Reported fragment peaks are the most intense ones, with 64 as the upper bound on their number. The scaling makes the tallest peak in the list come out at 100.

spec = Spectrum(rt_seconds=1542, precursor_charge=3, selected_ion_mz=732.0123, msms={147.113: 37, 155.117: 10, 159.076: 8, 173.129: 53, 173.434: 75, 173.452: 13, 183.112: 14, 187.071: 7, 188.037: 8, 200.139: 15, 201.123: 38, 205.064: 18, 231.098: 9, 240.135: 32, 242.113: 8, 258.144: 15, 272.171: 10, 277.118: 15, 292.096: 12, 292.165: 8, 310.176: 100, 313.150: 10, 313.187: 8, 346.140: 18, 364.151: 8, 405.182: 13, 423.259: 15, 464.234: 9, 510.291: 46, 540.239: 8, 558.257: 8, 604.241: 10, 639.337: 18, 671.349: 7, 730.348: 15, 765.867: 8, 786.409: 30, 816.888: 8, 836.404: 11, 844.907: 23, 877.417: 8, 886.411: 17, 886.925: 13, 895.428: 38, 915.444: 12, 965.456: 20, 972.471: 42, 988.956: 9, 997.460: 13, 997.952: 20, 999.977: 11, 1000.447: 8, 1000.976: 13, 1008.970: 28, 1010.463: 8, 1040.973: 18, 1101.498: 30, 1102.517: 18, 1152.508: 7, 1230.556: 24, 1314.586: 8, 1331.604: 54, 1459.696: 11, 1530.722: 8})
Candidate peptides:
1) LSGM(ox)TGTAKTEEGEFESIYK (confidence 99%)
Mods: oxidation on M4 | Mass error: +0.2 ppm | Explained intensity: 77% | Protein: Protein translocase subunit SecA 2 (secA2, Q183M9) | Species: Clostridioides difficile
What each peak is: 147.113 = y1 | 310.176 = y2 | 423.259 = y3 | 510.291 = y4 | 639.337 = y5 | 786.409 = y6 | 915.444 = y7 | 972.471 = y8 | 1101.498 = y9 | 1230.556 = y10 | 1331.604 = y11 | 1459.696 = y12 | 730.348 = y12²⁺ | 1530.722 = y13 | 765.867 = y13²⁺ | 844.907 = y15²⁺ | 895.428 = y16²⁺ | 997.460 = y18²⁺ | 1040.973 = y19²⁺ | 201.123 = b2 | 258.144 = b3 | 405.182 = b4 | 292.165 = y2-H2O | 1314.586 = y11-NH3 | 836.404 = y15-NH3²⁺ | 886.411 = y16-H2O²⁺ | 886.925 = y16-NH3²⁺ | 965.456 = y18-CH4SO²⁺ | 988.956 = y18-NH3²⁺ | 1008.970 = y19-CH4SO²⁺ | 183.112 = b2-H2O | 240.135 = b3-H2O | 173.129 = a2 | 159.076 = internal TG | 187.071 = internal EG | 200.139 = internal AK | 205.064 = internal GM(ox) | 231.098 = internal TE | 277.118 = internal EF | 292.096 = internal SGM(ox) | 346.140 = internal FES-H2O | 364.151 = internal FES

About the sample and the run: Sample species: Clostridioides difficile 630. Recorded for this sample: strain: 630; material: cell lysate; extract: RNA-bait pull-down eluate (streptavidin beads). The protease here was trypsin. Measured on Orbitrap Fusion (HCD).